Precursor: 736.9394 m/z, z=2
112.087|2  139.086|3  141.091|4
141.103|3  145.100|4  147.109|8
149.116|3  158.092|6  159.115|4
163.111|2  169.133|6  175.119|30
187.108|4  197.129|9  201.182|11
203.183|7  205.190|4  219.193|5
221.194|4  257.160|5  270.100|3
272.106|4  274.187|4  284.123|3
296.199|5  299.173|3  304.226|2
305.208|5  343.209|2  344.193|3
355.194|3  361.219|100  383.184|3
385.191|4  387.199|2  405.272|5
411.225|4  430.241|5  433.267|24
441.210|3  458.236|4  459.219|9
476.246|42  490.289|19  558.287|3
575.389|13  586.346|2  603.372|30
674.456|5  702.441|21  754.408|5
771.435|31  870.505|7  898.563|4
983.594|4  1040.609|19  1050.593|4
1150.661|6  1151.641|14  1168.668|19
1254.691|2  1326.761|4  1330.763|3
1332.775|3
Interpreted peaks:
175.119: y1 +R
274.187: y2 +V
361.219: y3 +S
476.246: y4 +N[+0.9840]
771.435: y7 +PVV
870.505: y8 +V
983.594: y9 +L
1040.609: y10 +G
433.267: b1 +[+304.2054]-Q
490.289: b2 +G
603.372: b3 +L
702.441: b4 +V
898.563: b6 +PV
158.092: y1-NH3
257.160: y2-NH3
343.209: y3-H2O
344.193: y3-NH3
458.236: y4-H2O
459.219: y4-NH3
558.287: y5-NH3
754.408: y7-NH3
586.346: b3-NH3
405.272: a1
169.133: internal VP-CO
187.108: internal SV
197.129: internal VP
296.199: internal VPV
411.225: internal PVVN[+0.9840]
112.087: immonium R-NH3
Top hit: [+304.2054]-QGLVPVVN[+0.9840]SVR
Posterior probability: 99%
Error: -1.6 ppm | Explained intensity: 70% | Bonds covered: 9 of 10 | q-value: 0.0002 | Precursor neutral mass: 1471.864 Da | Order taken from the database: P5-V6

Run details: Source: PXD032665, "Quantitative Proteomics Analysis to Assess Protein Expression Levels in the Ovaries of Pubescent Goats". The biological source of the sample is Capra hircus. Conditions of this sample: strain: Anhui white goat; material: ovary; itraq mix: prepubertal and pubertal ovaries. The protein sample was treated with trypsin for digestion. Which instrument? Q Exactive HF.